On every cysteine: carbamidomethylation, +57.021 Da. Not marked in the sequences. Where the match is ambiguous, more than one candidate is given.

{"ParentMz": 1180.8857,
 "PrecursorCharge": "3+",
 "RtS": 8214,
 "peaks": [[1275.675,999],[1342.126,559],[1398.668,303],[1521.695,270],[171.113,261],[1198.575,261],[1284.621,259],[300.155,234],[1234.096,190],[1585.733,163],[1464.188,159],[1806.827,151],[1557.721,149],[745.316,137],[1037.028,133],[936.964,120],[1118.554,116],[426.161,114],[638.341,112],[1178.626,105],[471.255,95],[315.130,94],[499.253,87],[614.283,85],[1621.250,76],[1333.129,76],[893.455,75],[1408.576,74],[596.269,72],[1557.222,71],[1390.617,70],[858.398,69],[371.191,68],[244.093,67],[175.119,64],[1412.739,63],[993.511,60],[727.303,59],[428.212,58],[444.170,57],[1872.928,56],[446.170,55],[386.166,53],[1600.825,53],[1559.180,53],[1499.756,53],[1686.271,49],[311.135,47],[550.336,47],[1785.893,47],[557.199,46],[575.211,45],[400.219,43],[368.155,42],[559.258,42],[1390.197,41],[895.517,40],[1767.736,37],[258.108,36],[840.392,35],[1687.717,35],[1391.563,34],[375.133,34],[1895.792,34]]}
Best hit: GIEAGADMIDTACYSLSGQTSHPPGETMIYVLR
Match confidence: firm
Formula: C151H238N40O52S3
Theoretical neutral mass: 3539.6371 Da
Precursor mass error: -0.5 ppm
Matched intensity: 85%
Source protein: Oxaloacetate decarboxylase alpha chain (oadA, O67544)
Location: 219-251
Interpreted peaks: y11 at 1275.675, y24²⁺ at 1342.126, y25²⁺ at 1398.668, y27²⁺ at 1521.695, b2 at 171.113, y21²⁺ at 1198.575, y23²⁺ at 1284.621, b3 at 300.155, y22²⁺ at 1234.096, y29²⁺ at 1585.733, y26²⁺ at 1464.188, y28²⁺ 13C at 1557.721, b8 at 745.316, y19²⁺ at 1037.028, y17²⁺ at 936.964, y20²⁺ at 1118.554, y11²⁺ at 638.341, y10 at 1178.626, a6 at 471.255, internal AGAD at 315.130, b6 at 499.253, b7 at 614.283, y30²⁺ at 1621.250, y24-H2O²⁺ at 1333.129, y16²⁺ at 893.455, b7-H2O at 596.269, y28²⁺ at 1557.222, b9 at 858.398, b4 at 371.191, internal GAD at 244.093, y1 at 175.119, y12 at 1412.739, y18²⁺ at 993.511, b8-H2O at 727.303, b5 at 428.212, y17 at 1872.928, y14 at 1600.825, y13 at 1499.756, y4 at 550.336, y16 at 1785.893, a5 at 400.219, y7 at 895.517, internal EAG at 258.108, b9-H2O at 840.392, internal GADM at 375.133

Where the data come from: In terms of species, the sample is from Aquifex aeolicus. Sample details: strain: VF5; material: cells; medium: SME mineral medium with thiosulfate under H2/CO2; time: late exponential phase; extract: total protein extract (5% SDS), S-Trap digestion. Proteolysis: trypsin. Acquisition details: instrument Q Exactive, fragmentation HCD.